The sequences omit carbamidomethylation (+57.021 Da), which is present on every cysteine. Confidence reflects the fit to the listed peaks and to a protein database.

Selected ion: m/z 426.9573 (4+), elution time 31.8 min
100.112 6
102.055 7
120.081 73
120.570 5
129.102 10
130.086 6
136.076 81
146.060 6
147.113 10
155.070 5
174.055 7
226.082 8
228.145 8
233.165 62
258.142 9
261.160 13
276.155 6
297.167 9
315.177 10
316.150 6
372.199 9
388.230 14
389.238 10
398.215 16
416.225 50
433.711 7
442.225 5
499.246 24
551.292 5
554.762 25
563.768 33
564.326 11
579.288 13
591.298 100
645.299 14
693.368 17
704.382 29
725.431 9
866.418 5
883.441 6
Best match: RASTYENW(kyn)ENRFK
Est. probability: 0.90
Close rivals: nothing close
Formula: C74H109N23O24 | Calculated mass: 1703.8016 Da | Explained intensity: 61% | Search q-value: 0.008 | Source protein: Condensin complex subunit 1 (dpy-28, Q9U2M1) | Position in protein: 96-108 | Taxon: Caenorhabditis elegans | Precursor neutral mass: 1703.800 Da
What each peak is: imm. E 102.055, imm. F 120.081, y1-H2O 129.102, y1-NH3 130.086, imm. Y 136.076, y1 147.113, b2 228.145, b3-H2O 297.167, b3 315.177, a4 388.230, b4-H2O 398.215, b4 416.225, y6-NH3++ 433.711, y6++ 442.225, y7++ 499.246, a5 551.292, y8-H2O++ 554.762, y8++ 563.768, y4 564.326, b5 579.288, y9++ 645.299, y5 693.368, y6-NH3 866.418, y6 883.441

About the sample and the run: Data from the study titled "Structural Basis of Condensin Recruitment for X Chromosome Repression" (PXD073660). Organism(s): Caenorhabditis elegans. Sample conditions: treatment: BS3 cross-linking; dose: 0.5 mM BS3; extract: in-gel trypsin digest of cross-linked bands. The peptides result from digestion with trypsin. Instrument for these spectra: Orbitrap Ascend.